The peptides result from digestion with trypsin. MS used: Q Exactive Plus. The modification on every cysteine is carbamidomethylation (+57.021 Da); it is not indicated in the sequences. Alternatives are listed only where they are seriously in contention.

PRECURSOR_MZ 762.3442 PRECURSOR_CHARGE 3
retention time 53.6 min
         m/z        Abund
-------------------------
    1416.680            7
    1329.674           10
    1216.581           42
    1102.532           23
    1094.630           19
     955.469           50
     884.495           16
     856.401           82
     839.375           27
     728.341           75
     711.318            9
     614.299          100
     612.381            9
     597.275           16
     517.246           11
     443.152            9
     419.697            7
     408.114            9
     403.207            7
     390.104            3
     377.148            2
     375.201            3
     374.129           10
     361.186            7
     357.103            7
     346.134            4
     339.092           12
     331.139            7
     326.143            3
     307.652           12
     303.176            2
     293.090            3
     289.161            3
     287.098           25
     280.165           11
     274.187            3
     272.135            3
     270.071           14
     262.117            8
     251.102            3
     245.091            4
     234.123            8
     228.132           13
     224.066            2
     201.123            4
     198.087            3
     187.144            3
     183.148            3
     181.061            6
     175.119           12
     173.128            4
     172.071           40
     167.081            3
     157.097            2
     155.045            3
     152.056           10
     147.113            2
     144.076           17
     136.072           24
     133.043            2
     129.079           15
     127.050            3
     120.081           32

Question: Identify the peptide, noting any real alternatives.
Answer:
1) [Carbamyl]-QDSSTGSYSINFVQNPNNNR	very likely

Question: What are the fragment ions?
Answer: {"immonium F": 120.081, "a1": 144.076, "b1": 172.071, "internal SI-CO": 173.128, "y1": 175.119, "internal SI": 201.123, "internal IN": 228.132, "internal NF-CO": 234.123, "internal SY": 251.102, "internal NF": 262.117, "b2-NH3": 270.071, "y2-NH3": 272.135, "b2": 287.098, "y2": 289.161, "y5^2+": 307.652, "internal NPN": 326.143, "a3": 346.134, "b3-NH3": 357.103, "internal NFV": 361.186, "b3": 374.129, "internal INF": 375.201, "y3": 403.207, "b4-H2O": 443.152, "y4": 517.246, "y5-NH3": 597.275, "y5": 614.299, "y6-NH3": 711.318, "y6": 728.341, "y7-NH3": 839.375, "y7": 856.401, "y8": 955.469, "y9": 1102.532, "y10": 1216.581, "y11": 1329.674}